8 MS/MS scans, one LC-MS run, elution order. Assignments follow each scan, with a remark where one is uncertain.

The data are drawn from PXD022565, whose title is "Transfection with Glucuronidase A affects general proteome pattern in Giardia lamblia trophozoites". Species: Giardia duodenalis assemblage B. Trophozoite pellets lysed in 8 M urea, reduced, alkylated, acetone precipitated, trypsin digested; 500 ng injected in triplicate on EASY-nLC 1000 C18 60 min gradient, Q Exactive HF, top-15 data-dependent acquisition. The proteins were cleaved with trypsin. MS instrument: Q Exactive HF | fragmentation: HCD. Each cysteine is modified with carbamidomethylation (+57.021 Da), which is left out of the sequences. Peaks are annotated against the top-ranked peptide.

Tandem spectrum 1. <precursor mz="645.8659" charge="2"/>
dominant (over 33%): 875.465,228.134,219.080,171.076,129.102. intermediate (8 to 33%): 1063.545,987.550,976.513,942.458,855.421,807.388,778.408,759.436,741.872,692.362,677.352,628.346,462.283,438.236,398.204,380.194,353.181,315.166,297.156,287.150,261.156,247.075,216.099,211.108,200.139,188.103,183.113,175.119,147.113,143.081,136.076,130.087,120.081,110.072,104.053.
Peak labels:
175.119  y1 +R
759.436  y7
987.550  y9 +EV
287.150  b2-NH3
120.081  immonium F
Hits:
#1 FREVSPTVVTR (prob. 90%)
PTMs: none
Precursor mass error: +6.2 ppm
Matched intensity: 11%
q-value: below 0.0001
Likely also present: INSTPGMQTTLK/2 at m/z 645.84, with y1 147.113, b2 228.134, b3 315.166, y7 778.408, y8 875.465, y9 976.513, y10 1063.545

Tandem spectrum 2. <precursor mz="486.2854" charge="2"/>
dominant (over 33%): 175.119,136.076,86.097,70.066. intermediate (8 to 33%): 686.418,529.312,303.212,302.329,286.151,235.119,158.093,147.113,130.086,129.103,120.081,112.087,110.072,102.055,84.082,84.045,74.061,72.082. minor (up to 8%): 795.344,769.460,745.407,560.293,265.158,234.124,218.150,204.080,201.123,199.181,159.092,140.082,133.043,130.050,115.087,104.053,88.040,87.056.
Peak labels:
175.119  y1 +R
686.418  y6
130.050  b1 +[+42.0106]-S
286.151  b2 +R
158.093  y1-NH3
102.055  a1
201.123  int. SL
70.066  immonium P
74.061  immonium T
86.097  immonium L/I
112.087  immonium R-NH3
Hits:
#1 [+42.0106]-SRPLTSLR (prob. 90%)
PTMs: acetylation on the N-terminus
Precursor mass error: +0.3 ppm
Matched intensity: 49%
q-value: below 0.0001
Protein: Actin related protein (QR46_1617, A0A132NWD9)

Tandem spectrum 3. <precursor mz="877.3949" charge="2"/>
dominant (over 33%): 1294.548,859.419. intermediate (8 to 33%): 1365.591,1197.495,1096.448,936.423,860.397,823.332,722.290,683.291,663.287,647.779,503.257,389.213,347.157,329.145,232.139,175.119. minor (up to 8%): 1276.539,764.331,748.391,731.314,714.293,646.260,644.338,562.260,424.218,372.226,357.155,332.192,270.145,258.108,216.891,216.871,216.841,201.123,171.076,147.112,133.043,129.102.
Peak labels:
175.119  y1 +R
232.139  y2 +G
562.260  y5 +TND
722.290  y6 +C
823.332  y7 +T
936.423  y8 +L
1096.448  y9 +C
1197.495  y10 +T
1294.548  y11 +P
647.779  y11++
1365.591  y12 +A
683.291  y12++
201.123  b2 +IS
1276.539  y11-H2O
270.145  b3-H2O
347.157  int. SSTA
133.043  immonium C(cam)
Hits:
#1 ISSTAPTCLTCTNDGR (prob. 99%)
PTMs: only the fixed ones
Precursor mass error: -1.0 ppm
Matched intensity: 56%
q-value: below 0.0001

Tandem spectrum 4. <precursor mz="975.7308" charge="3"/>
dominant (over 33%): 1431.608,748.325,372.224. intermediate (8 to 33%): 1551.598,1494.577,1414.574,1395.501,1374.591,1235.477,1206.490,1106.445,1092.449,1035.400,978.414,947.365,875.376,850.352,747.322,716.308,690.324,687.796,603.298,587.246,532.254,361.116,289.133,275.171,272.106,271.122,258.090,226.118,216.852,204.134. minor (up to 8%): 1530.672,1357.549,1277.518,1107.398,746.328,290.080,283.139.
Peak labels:
204.134  y2 +GK
275.171  y3 +A
372.224  y4 +P
532.254  y5 +C
603.298  y6 +A
690.324  y7 +S
850.352  y8 +C
978.414  y9 +Q
1092.449  y10 +N
1206.490  y11 +N
1277.518  y12 +A
1374.591  y13 +P
687.796  y13++
1431.608  y14 +G
716.308  y14++
1530.672  y15 +V
289.133  b2 +CK
746.328  b6
875.376  b7 +E
1035.400  b8 +C
1106.445  b9 +A
1235.477  b10 +E
1395.501  b11 +C
1494.577  b12 +V
1551.598  b13 +G
1357.549  y13-NH3
1414.574  y14-NH3
271.122  b2-H2O
272.106  b2-NH3
226.118  int. GPA
258.090  int. PC
283.139  int. PAN
290.080  int. EC
361.116  int. ECA
587.246  int. PCSLE
Hits:
#1 CKPCSLECAECVGPANNQCSACPAGK (prob. 99%)
PTMs: only the fixed ones
Precursor mass error: -3.3 ppm
Matched intensity: 87%
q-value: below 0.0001

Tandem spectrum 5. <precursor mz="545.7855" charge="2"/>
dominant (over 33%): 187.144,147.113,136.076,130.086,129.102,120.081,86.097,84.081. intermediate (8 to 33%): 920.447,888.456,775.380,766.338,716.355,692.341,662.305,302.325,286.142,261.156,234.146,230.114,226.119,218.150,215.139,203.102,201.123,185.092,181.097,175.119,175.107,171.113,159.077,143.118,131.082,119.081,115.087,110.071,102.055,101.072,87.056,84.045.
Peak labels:
147.113  y1 +K
692.341  y6
920.447  y8 +DL
171.113  b2 +VA
286.142  b3 +D
129.102  y1-H2O
130.086  y1-NH3
143.118  a2
84.045  immonium E-H2O
84.081  immonium K-NH3
86.097  immonium L/I
102.055  immonium E
Hits:
#1 VADLDSLTEK (prob. 80%)
#2 TTLDEVVDAK (prob. 15%)
Different peptides fit this precursor.

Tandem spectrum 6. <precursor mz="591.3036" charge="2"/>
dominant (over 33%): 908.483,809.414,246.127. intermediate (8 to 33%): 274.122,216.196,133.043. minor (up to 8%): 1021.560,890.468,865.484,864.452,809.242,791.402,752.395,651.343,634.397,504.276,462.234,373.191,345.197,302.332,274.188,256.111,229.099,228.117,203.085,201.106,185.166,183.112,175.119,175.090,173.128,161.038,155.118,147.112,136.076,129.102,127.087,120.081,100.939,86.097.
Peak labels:
175.119  y1 +R
274.188  y2 +V
504.276  y4 +TE
651.343  y5 +F
752.395  y6 +T
809.414  y7 +G
908.483  y8 +V
1021.560  y9 +I
274.122  b2 +CI
373.191  b3 +V
791.402  y7-H2O
890.468  y8-H2O
256.111  b2-H2O
133.043  a1
246.127  a2
345.197  a3
86.097  immonium L/I
120.081  immonium F
Hits:
#1 CIVGTFTEVR (prob. 99%)
PTMs: only the fixed ones
Precursor mass error: +1.4 ppm
Matched intensity: 79%
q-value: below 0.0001

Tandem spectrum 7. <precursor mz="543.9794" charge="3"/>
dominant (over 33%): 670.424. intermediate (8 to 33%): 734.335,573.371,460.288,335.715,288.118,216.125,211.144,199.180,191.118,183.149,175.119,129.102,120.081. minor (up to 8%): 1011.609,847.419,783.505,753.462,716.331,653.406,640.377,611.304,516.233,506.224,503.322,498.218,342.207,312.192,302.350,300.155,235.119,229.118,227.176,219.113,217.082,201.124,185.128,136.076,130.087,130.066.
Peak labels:
175.119  y1 +R
460.288  y4 +TLA
573.371  y5 +L
670.424  y6 +P
335.715  y6++
783.505  y7 +I
1011.609  y9 +DI
219.113  b2 +AF
506.224  b5 +SEA
734.335  b7 +LD
847.419  b8 +I
716.331  b7-H2O
191.118  a2
183.149  int. IP-CO
185.128  int. AL
199.180  int. II-CO
201.124  int. LD-CO
211.144  int. IP
217.082  int. SE
227.176  int. II
229.118  int. LD
288.118  int. SEA
300.155  int. ALD
312.192  int. PLT
120.081  immonium F
Hits:
#1 AFSEALDIIPLTLAR (prob. 99%)
PTMs: none
Precursor mass error: +1.6 ppm
Matched intensity: 79%
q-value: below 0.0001
Protein: T-complex protein 1 subunit epsilon (QR46_4181, A0A132NPY1)

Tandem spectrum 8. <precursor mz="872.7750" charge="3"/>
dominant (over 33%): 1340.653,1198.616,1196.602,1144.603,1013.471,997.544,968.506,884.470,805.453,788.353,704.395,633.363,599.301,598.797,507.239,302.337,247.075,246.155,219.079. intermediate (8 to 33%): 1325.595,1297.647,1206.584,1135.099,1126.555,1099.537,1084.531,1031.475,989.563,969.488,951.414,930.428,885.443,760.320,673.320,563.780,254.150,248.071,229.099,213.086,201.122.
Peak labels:
884.470  y7
997.544  y8 +I
1144.603  y9 +F
1325.595  b10
Hits:
#1 YNTLYREEQQFFINMIEHLK (prob. 60%)